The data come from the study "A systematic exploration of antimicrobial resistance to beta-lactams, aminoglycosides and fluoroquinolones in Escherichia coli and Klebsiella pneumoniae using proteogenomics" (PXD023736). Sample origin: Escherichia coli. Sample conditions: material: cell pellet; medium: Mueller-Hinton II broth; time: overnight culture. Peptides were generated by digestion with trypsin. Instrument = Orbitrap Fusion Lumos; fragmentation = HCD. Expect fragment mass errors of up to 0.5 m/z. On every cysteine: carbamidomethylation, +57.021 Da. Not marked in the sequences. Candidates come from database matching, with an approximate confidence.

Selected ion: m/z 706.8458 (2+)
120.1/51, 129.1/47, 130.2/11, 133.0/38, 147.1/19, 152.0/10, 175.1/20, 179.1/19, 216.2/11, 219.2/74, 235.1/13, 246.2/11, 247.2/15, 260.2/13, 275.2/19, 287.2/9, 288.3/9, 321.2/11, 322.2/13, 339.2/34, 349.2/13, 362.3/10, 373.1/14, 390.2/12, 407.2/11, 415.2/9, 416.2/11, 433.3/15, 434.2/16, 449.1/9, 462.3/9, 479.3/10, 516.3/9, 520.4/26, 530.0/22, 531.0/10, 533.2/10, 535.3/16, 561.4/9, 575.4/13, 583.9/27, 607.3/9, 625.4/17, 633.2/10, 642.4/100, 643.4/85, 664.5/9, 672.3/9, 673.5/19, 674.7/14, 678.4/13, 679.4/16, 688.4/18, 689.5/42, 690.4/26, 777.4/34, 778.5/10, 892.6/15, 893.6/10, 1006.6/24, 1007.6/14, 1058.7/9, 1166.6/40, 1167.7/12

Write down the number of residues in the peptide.
Residue count: 13.

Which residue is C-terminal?
Lysine (K)

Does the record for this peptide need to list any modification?
The answer is no.

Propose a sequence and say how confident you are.
1. FVCNDGSISASKK, probability 0.98

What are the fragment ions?
- y1-H2O, 129.1
- y1, 147.1
- a2, 219.2
- b2, 247.2
- y2, 275.2
- y3, 362.3
- b3, 407.2
- y4-H2O, 415.2
- y4, 433.3
- y5, 520.4
- y11 2+, 583.9
- y8, 777.4
- y8 M+1, 778.5
- y9, 892.6
- y9 M+1, 893.6
- y10, 1006.6
- y10 M+1, 1007.6
- y11, 1166.6
- y11 M+1, 1167.7

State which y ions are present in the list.
y1, y2, y3, y4, y5, y8, y9, y10 and y11.

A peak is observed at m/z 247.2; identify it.
The peak at m/z 247.2 comes from b2, that is, the first 2 residues (FV), charge 1+.

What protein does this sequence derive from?
Uncharacterized protein YdcA (ydcA, P0ACW4), residues 41 to 53.